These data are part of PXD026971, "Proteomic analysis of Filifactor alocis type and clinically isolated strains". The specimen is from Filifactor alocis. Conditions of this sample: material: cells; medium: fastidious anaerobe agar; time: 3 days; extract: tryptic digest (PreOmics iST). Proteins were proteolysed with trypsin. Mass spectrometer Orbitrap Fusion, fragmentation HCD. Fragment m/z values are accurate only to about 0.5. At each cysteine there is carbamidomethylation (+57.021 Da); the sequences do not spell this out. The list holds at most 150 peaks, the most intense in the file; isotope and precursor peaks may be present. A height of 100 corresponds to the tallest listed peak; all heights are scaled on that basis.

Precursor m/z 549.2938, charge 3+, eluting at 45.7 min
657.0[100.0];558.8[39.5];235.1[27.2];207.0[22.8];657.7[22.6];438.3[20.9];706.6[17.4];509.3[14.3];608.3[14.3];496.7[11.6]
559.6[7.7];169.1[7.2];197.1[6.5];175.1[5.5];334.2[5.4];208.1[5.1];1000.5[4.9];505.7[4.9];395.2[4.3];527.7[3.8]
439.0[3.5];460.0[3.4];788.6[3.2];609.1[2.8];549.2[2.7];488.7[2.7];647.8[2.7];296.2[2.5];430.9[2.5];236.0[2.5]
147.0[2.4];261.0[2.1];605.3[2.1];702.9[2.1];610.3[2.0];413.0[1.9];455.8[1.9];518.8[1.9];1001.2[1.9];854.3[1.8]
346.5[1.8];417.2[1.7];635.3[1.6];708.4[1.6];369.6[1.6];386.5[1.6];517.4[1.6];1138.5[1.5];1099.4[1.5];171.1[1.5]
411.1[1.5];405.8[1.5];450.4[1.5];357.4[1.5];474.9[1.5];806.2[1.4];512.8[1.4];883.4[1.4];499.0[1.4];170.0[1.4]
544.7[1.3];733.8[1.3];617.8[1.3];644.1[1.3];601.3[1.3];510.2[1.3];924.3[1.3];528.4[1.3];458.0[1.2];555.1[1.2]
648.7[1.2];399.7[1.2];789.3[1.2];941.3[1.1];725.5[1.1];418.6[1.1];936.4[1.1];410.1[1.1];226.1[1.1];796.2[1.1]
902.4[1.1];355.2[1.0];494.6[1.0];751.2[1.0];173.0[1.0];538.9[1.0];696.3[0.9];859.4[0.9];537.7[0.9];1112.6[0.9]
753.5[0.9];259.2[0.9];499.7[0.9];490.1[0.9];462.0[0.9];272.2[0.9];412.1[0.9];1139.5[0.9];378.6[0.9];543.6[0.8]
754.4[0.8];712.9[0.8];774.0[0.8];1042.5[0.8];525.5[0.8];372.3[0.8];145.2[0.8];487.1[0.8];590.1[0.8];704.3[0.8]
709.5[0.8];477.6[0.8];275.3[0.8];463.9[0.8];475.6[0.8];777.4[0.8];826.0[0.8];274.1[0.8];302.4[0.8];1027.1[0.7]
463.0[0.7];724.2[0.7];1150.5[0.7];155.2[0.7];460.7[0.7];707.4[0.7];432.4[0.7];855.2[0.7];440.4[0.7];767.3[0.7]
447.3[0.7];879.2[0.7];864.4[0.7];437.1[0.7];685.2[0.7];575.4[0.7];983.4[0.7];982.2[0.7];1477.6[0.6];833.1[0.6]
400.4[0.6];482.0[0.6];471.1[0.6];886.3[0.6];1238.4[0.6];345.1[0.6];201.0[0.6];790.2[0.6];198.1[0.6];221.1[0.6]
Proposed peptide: AYVPVVVEQSGRGER, 99%
PTMs: none
Theoretical neutral mass: 1644.8584 Da
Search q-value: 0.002
Measured neutral mass: 1644.860 Da
Order taken from the database: A1-Y2, Q9-E14
Fragment annotation: y(1)+ at 175.1, a(2)+ at 207.0, b(2)+ at 235.1, b(3)+ at 334.2, y(7)++ at 395.2, y(12)+++ at 438.3, y(8)++ at 460.0, y(9)++ at 509.3, b(10)-H2O++ at 527.7, y(10)++ at 558.8, y(11)++ at 608.3, y(12)-H2O++ at 647.8, y(12)++ at 657.0, y(13)++ at 706.6, y(9)-NH3+ at 1000.5